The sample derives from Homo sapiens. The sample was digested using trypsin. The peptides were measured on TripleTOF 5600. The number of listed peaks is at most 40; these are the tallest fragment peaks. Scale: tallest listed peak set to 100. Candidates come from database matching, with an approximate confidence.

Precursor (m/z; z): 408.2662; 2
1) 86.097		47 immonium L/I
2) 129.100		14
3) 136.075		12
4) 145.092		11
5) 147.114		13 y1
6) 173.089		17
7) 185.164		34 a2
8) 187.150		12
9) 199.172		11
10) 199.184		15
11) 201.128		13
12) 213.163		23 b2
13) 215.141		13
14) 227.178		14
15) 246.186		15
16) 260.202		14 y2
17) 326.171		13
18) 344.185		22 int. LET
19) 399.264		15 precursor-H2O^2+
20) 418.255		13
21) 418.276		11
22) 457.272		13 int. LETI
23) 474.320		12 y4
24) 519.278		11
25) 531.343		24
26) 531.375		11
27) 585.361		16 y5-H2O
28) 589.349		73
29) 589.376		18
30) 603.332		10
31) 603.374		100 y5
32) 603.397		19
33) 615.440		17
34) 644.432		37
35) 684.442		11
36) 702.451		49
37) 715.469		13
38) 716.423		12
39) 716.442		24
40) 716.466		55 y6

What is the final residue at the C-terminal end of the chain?
Lysine, K.

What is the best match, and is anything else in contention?
VLETILK (probable)